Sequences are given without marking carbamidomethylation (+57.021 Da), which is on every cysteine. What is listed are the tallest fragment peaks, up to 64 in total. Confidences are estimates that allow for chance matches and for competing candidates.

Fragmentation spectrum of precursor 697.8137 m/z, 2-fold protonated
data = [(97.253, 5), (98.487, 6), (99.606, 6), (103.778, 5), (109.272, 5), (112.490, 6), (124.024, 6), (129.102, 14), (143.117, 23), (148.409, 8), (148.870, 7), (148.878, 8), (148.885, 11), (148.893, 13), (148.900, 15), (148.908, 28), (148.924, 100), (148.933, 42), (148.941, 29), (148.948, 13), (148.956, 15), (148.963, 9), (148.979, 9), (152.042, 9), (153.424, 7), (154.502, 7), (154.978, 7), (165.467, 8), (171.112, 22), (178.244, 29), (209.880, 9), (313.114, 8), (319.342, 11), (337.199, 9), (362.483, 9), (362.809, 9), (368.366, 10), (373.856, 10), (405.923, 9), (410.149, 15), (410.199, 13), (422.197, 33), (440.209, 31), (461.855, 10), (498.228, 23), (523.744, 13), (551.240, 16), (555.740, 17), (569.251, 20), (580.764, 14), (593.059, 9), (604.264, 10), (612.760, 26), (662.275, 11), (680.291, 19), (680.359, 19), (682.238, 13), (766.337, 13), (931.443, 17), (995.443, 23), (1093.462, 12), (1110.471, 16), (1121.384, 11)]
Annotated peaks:
129.102,y1-H2O
143.117,a2
171.112,b2
498.228,y9++
555.740,y10++
580.764,y11-CH4SO++
612.760,y11++
766.337,y6
931.443,y9-CH4SO
995.443,y9
1110.471,y10
Possible sequences: {"GLNDGATNM[Oxidation]DDKK": 0.90}
Monoisotopic mass: 1393.6144 Da; Precursor error: -1.1 ppm; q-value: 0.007; Order taken from the database: G1-L2, G5-T7, N8-K13

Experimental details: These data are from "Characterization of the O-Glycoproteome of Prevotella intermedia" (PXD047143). Organism: Prevotella intermedia ATCC 25611 = DSM 20706. Experimental condition: strain: ATCC 25611. Protease for the digest: trypsin. Which instrument? Orbitrap Fusion Lumos.